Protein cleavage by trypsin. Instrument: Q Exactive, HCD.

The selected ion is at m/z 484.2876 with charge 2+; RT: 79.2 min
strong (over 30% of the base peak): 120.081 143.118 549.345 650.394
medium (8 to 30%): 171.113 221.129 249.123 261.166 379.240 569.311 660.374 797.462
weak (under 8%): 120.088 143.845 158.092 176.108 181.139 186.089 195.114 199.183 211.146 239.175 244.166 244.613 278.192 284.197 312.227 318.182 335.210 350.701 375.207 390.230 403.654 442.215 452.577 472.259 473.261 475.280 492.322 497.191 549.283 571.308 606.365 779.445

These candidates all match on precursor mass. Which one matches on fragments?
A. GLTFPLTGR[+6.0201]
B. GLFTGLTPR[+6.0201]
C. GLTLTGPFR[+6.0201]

The peptide is GLFTGLTPR[+6.0201] (B). The counts of b and y ions that match are 4 for A, 9 for B and 3 for C.

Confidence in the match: near certain, 99%
Explained peaks: F immonium (120.081), y6 (650.394), y5 (549.345), a2 (143.118), y7 (797.462), b2 (171.113), y3 (379.240), int. FT-CO (221.129), int. FT (249.123), y2-NH3 (261.166), y4 (492.322), y2 (278.192), b3 (318.182), y7-H2O++ (390.230), y1 (181.139), y7-H2O (779.445), prec-H2O++ (475.280)